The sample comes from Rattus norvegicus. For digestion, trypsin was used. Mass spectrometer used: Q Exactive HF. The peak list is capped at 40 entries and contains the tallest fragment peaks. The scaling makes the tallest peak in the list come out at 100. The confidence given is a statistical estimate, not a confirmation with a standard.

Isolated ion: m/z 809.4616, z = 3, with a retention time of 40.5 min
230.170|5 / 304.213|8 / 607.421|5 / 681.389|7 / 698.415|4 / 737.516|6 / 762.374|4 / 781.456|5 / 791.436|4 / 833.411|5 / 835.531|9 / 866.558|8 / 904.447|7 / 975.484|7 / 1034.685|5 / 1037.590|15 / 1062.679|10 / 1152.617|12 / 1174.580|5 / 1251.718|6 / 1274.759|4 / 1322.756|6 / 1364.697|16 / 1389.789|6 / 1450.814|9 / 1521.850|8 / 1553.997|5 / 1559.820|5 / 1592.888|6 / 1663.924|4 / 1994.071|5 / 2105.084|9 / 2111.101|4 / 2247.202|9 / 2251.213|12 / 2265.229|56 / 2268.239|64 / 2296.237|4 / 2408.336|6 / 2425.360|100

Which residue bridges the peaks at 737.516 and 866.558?
Subtraction gives 129.042, which matches the residue mass of glutamate (E) (129.043).

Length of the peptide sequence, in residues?
Residue count: 13.

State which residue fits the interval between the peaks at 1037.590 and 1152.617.
Spacing 115.027 -> aspartate (D), residue mass 115.027.

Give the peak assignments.
m/z 1364.697: y9
m/z 1037.590: y6
m/z 1152.617: y7
m/z 1062.679: b4
m/z 835.531: y4
m/z 304.213: y2++
m/z 866.558: b2
m/z 737.516: b1
m/z 1389.789: b7
m/z 607.421: y2
m/z 1034.685: a4
m/z 1274.759: b6

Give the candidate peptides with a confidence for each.
[+304.2071]-K[+304.2071]EPVPDDSDLDRK[+304.2071], 0.99

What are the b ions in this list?
b1, b2, b4, b6 and b7.